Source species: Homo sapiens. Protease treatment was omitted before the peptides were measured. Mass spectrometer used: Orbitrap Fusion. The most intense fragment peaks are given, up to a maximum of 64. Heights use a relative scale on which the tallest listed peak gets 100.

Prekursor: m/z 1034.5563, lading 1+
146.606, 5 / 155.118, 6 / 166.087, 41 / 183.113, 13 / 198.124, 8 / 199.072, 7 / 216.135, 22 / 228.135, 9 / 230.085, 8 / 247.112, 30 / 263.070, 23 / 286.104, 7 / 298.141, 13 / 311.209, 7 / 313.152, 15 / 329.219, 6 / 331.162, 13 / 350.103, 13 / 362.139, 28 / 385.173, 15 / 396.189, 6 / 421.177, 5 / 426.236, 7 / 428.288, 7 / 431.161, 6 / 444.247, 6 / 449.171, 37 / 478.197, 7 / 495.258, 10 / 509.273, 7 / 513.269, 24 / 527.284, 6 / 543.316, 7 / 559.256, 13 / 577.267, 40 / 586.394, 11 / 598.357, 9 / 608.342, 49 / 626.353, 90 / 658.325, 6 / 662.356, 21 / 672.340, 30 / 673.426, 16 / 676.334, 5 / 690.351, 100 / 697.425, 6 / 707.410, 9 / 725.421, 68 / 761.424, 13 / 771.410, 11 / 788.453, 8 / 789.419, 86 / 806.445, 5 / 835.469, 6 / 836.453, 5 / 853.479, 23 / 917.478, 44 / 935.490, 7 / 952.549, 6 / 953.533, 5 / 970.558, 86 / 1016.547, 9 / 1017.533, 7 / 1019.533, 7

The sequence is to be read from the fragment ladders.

With a charge of 1+, the precursor at m/z 1034.5563 amounts to 1033.549 Da as a neutral molecule.

Reading from the C-terminal end, the y series starts at water plus a proton (19.018):
y? 586.394: +567.376 = an unread stretch
y? 673.426: +87.032 = S
y? 788.453: +115.027 = D
y? 935.490: +147.037 = M(+15.99)
Step from the final y ion to the whole peptide (MH+): 99.07 = V

We read the b series from the N-terminus, starting from a proton (1.007):
b2 247.112: +246.105 = a gap (could be M(+15.99) + V, in either order)
b3 362.139: +115.027 = D
b4 449.171: +87.032 = S
b5 577.267: +128.096 = K
b6 690.351: +113.084 = L/I
b7 789.419: +99.068 = V
b8 917.478: +128.059 = Q
Difference between MH+ less water and the last b ion: 99.07 = V

The spectrum is assigned to VM[Oxidation]DSKIVQV, calculated mass 1033.548 Da. Telling L from I takes more than these masses.

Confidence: 0.99
Fragment matches: b2-64 183.113, y2-18 228.135, b2 247.112, b3-64 298.141, int SKI-18 311.209, int DSK-18 313.152, int SKI 329.219, int DSK 331.162, int M[Oxidation]DS 350.103, b3 362.139, b4-64 385.173, a4 421.177, int SKIV 428.288, b4-18 431.161, int DSKI 444.247, b4 449.171, int M[Oxidation]DSK 478.197, b5-64 513.269, b5-18 559.256, b5 577.267, y5 586.394, b6-64 626.353, a6 662.356, b6-18 672.340, y6 673.426, b6 690.351, b7-64 725.421, a7 761.424, b7-18 771.410, y7 788.453, b7 789.419, b8-64 853.479, b8 917.478, y8 935.490, prec-64 970.558, prec-18 1016.547, prec-17 1017.533